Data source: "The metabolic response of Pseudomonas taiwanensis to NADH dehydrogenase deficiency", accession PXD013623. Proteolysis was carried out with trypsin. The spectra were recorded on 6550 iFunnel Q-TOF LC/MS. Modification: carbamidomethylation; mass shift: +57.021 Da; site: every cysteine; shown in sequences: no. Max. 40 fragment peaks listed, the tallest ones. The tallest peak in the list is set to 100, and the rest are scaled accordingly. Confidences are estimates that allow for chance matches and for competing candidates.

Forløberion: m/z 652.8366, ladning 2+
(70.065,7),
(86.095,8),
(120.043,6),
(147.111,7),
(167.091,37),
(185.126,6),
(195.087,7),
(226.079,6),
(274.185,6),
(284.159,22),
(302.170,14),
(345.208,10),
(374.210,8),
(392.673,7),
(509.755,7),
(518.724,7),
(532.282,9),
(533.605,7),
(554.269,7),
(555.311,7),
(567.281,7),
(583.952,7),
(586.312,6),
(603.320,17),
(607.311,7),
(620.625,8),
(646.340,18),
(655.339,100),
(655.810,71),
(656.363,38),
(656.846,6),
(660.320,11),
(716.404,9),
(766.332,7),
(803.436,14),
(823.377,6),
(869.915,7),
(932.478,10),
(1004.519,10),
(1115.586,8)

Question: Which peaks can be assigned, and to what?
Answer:
m/z 532.282: y5
m/z 603.320: y6 +A
m/z 716.404: y7 +I
m/z 803.436: y8 +S
m/z 932.478: y9 +E
m/z 302.170: b3 +TSL
m/z 284.159: b3-H2O
m/z 86.095: immonium L/I

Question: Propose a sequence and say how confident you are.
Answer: TSLAESIAAATNR (0.99)

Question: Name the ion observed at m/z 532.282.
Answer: m/z 532.282 is labelled y5, which refers to the last 5 residues (AATNR), charge 1+.

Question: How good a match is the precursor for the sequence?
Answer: By calculation the m/z is 652.8439, which means an error of -11.1 ppm.

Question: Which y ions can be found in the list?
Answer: y5, y6, y7, y8 and y9.